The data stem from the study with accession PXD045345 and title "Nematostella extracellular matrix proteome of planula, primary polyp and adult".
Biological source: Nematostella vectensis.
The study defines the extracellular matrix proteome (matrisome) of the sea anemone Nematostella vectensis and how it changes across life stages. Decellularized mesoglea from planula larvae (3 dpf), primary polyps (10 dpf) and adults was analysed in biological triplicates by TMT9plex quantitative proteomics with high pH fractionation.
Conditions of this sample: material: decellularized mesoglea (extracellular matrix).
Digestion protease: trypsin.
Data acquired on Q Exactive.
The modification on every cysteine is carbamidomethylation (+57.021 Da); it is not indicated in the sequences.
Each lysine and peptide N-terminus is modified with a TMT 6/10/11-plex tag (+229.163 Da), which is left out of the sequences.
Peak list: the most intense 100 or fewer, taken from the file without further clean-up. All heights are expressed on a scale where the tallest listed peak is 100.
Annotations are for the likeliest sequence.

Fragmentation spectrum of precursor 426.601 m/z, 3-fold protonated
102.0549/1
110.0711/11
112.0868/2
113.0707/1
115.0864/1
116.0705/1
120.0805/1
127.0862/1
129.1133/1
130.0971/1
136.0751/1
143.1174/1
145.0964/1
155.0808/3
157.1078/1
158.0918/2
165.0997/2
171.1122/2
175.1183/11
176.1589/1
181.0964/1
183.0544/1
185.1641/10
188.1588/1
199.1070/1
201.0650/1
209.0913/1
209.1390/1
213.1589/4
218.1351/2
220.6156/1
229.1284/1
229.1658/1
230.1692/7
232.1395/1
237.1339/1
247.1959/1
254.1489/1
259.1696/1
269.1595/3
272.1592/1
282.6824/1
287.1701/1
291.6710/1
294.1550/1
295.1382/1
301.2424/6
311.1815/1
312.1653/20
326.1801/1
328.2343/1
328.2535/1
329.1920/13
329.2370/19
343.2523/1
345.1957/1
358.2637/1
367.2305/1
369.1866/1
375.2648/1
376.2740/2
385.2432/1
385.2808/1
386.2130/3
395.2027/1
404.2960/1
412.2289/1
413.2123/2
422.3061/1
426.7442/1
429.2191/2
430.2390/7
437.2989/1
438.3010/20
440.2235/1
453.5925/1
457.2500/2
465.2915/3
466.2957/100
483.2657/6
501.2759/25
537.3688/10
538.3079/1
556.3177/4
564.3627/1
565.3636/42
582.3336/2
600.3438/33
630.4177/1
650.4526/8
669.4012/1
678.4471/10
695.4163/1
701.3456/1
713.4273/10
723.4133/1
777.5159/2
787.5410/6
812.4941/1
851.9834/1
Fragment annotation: [(110.0711, "imm(H)"), (112.0868, "imm(R-NH3)"), (127.0862, "int. PG-CO"), (129.1133, "imm(R)"), (143.1174, "int. VA-CO"), (155.0808, "int. PG"), (157.1078, "y_1-H2O"), (158.0918, "y_1-NH3"), (165.0997, "y_3 2+"), (171.1122, "int. VA"), (175.1183, "y_1"), (181.0964, "int. TP-H2O"), (185.1641, "int. VI-CO"), (199.1070, "int. TP"), (209.1390, "int. HV-CO"), (213.1589, "int. VI"), (230.1692, "cleaved tag"), (232.1395, "y_2"), (237.1339, "int. HV"), (254.1489, "int. VAT-H2O"), (272.1592, "int. VAT"), (291.6710, "y_6-H2O 2+"), (301.2424, "a_1"), (311.1815, "y_3-H2O"), (312.1653, "y_3-NH3"), (329.1920, "y_3"), (329.2370, "b_1"), (385.2432, "int. IVAT"), (412.2289, "y_4-H2O"), (413.2123, "y_4-NH3"), (430.2390, "y_4"), (438.3010, "a_2"), (466.2957, "b_2"), (483.2657, "y_5-H2O"), (501.2759, "y_5"), (537.3688, "a_3"), (565.3636, "b_3"), (582.3336, "y_6-H2O"), (600.3438, "y_6"), (650.4526, "a_4"), (678.4471, "b_4"), (695.4163, "y_7-H2O"), (713.4273, "y_7"), (777.5159, "b_5"), (812.4941, "y_8")]
Possible sequences:
1) VHVIVATPGR - confident
Modified residues: only the fixed ones
Theoretical neutral mass: 1276.7818 Da
Matched intensity: 88%
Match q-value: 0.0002
From protein: RNA helicase (NEMVEDRAFT_v1g167719, A7S8H2)
Organism: Nematostella vectensis
Precursor neutral mass: 1276.781 Da
Stretches of unproven order: none